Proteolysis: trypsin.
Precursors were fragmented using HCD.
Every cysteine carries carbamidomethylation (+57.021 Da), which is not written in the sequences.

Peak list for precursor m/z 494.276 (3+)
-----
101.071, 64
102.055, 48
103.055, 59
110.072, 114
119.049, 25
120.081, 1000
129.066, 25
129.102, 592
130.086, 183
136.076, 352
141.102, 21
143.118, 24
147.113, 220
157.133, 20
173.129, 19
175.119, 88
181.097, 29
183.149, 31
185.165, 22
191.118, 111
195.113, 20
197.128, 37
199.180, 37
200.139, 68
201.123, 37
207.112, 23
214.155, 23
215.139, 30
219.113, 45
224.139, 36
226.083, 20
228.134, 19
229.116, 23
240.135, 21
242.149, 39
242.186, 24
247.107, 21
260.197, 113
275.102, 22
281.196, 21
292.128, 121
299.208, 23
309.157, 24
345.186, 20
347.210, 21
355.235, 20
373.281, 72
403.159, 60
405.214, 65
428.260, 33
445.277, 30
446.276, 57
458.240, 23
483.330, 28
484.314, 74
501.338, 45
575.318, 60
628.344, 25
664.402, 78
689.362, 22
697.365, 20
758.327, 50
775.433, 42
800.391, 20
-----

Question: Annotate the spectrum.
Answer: 147.113 (y_1) | 260.197 (y_2) | 373.281 (y_3) | 501.338 (y_4) | 664.402 (y_5) | 219.113 (b_2) | 347.210 (b_3) | 446.276 (b_4) | 575.318 (b_5) | 689.362 (b_6) | 345.186 (b_6++) | 129.102 (y_1-H2O) | 130.086 (y_1-NH3) | 242.186 (y_2-H2O) | 483.330 (y_4-H2O) | 484.314 (y_4-NH3) | 775.433 (y_6-NH3) | 800.391 (b_7-NH3) | 191.118 (a_2) | 200.139 (internal-AK) | 201.123 (internal-VE-CO) | 214.155 (internal-QL-CO) | 229.116 (internal-VE) | 242.149 (internal-QL) | 292.128 (internal-QY) | 299.208 (internal-AKV) | 355.235 (internal-QLL) | 405.214 (internal-YQL) | 101.071 (immonium Q) | 102.055 (immonium E) | 120.081 (immonium F) | 136.076 (immonium Y)

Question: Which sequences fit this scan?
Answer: FAKVENQYQLLK
ID confidence: firm, 99%

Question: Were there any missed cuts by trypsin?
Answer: 1 left uncut: after K3.